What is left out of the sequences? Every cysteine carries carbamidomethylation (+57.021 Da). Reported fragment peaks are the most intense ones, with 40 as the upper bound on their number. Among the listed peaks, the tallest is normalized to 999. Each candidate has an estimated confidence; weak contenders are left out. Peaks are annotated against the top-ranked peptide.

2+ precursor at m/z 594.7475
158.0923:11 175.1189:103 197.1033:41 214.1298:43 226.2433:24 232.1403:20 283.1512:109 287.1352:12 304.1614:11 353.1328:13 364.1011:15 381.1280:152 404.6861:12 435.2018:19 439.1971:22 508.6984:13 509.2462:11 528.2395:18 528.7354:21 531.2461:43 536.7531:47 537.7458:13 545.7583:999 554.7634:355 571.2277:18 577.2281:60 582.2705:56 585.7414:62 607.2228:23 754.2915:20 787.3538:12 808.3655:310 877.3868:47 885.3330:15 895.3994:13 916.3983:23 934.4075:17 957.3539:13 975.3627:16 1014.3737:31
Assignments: y1 175.1189 | y2 304.1614 | y3 435.2018 | y4 582.2705 | y6 808.3655 | y6^2 404.6861 | y7 975.3627 | b2 214.1298 | b3 381.1280 | b5 607.2228 | b6 754.2915 | b7 885.3330 | b8 1014.3737 | y1-17 158.0923 | y2-17 287.1352 | y7-98 877.3868 | y7-18 957.3539 | y7-98^2 439.1971 | b2-17 197.1033 | b3-98 283.1512 | b3-17 364.1011 | b5-98 509.2462 | b7-98 787.3538 | b8-98 916.3983 | a3 353.1328 | precursor-98^2 545.7583 | precursor-18^2 585.7414
Best candidate: GRS(ph)PEFMER
Probability: 99%
Monoisotopic mass: 1187.4795 Da
Error: +0.8 ppm
Matched intensity: 77%
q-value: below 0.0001
Order not shown by the fragments: G1-R2, P4-E5

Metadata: Species of origin: Arabidopsis thaliana. For digestion, trypsin was used. The peptide ions were fragmented by HCD; the mass spectrometer was Q Exactive.